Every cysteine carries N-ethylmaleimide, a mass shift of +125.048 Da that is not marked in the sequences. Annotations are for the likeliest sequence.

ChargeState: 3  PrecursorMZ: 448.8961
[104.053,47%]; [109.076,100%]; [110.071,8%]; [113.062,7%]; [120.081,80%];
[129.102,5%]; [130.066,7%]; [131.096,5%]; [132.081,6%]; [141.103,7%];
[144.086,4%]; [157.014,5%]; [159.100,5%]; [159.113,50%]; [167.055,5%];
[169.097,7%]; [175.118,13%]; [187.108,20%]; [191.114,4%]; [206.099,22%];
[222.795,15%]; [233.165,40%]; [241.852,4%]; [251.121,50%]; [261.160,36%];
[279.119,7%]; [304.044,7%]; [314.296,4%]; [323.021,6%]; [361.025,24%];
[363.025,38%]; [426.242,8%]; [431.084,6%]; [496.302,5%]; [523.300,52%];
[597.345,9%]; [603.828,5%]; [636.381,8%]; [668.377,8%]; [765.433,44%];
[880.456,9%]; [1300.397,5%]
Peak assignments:
mz,ion
175.118,y1+ +R
496.302,y4+ +HLA
597.345,y5+ +T
668.377,y6+ +A
765.433,y7+ +P
880.456,y8+ +D
279.119,b2+ +MF
251.121,a2+
104.053,imm M
110.071,imm H
120.081,imm F
Suggested sequence: MFSVDPATHLAR
Probability correct: 99%
Modifications: none | Formula: C59H93N17O17S | Theoretical neutral mass: 1343.6656 Da | Precursor mass error: +0.6 ppm | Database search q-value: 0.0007 | Taxon: Escherichia coli | Precursor neutral mass: 1343.666 Da | Order not fixed by the main ion series: M1-F2, S3-V4, H9-A11

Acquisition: The analysed material came from Escherichia coli. Recorded for this sample: material: periplasmic proteins; medium: M9 medium; mixed: unlabeled and 15N-labeled cells; fraction: 7. The proteins had been digested by trypsin. MS2 spectra: HCD, acquired on Q Exactive.